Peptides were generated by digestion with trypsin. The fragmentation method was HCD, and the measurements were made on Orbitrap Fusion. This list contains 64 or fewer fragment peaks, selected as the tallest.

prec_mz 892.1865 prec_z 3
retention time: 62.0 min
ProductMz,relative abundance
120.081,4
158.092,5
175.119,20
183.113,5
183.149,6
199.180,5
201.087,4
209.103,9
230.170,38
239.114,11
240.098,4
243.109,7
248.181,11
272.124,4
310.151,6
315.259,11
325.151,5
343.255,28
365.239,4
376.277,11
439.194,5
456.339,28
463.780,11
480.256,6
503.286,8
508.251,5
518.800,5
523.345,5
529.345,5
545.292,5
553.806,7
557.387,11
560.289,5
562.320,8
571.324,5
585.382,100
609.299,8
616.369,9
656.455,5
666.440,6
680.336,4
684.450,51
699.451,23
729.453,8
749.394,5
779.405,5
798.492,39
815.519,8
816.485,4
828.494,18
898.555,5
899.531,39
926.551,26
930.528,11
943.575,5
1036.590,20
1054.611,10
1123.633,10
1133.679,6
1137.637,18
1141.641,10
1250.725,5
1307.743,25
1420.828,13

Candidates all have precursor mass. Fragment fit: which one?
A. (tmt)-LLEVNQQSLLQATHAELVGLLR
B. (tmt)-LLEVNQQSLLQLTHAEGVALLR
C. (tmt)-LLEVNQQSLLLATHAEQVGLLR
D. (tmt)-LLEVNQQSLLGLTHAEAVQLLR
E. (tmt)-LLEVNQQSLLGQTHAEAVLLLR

D

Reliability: 0.99
Ions assigned:
175.119,y1 +R
529.345,y4 +QLL
699.451,y6 +AV
828.494,y7 +E
899.531,y8 +A
1036.590,y9 +H
518.800,y9++
1137.637,y10 +T
1250.725,y11 +L
1307.743,y12 +G
1420.828,y13 +L
343.255,b1 +(tmt)-L
456.339,b2 +L
585.382,b3 +E
684.450,b4 +V
798.492,b5 +N
926.551,b6 +Q
1054.611,b7 +Q
1141.641,b8 +S
158.092,y1-NH3
930.528,y17-NH3++
666.440,b4-H2O
1123.633,b8-H2O
315.259,a1
557.387,a3
656.455,a4
898.555,a6
201.087,int(AE)
209.103,int(HA)
239.114,int(TH)
243.109,int(NQ)
272.124,int(AEA)
310.151,int(THA)
439.194,int(THAE)
230.170,intact tag